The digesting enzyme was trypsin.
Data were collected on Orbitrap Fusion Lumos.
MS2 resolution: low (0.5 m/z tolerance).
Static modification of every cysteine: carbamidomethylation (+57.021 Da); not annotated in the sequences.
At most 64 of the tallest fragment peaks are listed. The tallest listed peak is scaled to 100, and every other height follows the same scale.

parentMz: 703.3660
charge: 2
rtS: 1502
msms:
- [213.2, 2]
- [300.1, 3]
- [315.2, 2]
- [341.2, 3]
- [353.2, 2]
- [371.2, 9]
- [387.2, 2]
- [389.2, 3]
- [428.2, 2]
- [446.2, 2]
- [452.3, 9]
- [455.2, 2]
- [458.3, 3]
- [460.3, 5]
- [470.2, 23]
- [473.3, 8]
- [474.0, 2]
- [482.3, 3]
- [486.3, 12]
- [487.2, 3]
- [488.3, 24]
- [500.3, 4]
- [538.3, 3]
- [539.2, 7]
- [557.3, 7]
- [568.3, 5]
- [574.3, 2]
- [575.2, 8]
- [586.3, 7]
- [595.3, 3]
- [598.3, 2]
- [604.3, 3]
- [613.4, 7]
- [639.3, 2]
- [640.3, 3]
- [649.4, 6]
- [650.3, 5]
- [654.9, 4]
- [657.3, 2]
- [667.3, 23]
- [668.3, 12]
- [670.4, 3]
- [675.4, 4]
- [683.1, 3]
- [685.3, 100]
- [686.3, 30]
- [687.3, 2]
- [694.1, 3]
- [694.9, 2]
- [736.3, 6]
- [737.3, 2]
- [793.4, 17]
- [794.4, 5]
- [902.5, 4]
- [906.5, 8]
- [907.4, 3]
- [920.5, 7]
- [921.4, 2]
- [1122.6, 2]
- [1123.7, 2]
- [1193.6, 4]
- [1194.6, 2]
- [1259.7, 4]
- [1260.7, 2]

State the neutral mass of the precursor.
The neutral mass is 1404.717 Da, from (m/z − 1.00728) × 2.

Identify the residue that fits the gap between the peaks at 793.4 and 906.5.
Between the peaks lies a gap of 113.1, matching leucine or isoleucine (L/I), for which the residue mass is 113.1.

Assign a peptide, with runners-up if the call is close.
VIASELGSM(+31.99)PELK, 90%

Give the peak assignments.
213.2 b2
353.2 b4-H2O
371.2 b4
389.2 y3
482.3 b5-H2O
486.3 y4
487.2 y4 isotope
500.3 b5
595.3 b6-H2O
613.4 b6
649.4 y5
670.4 b7
736.3 y6
737.3 y6 isotope
793.4 y7
794.4 y7 isotope
902.5 b9-H2O
906.5 y8
907.4 y8 isotope
920.5 b9
921.4 b9 isotope
1122.6 y10
1193.6 y11
1194.6 y11 isotope
1259.7 b12
1260.7 b12 isotope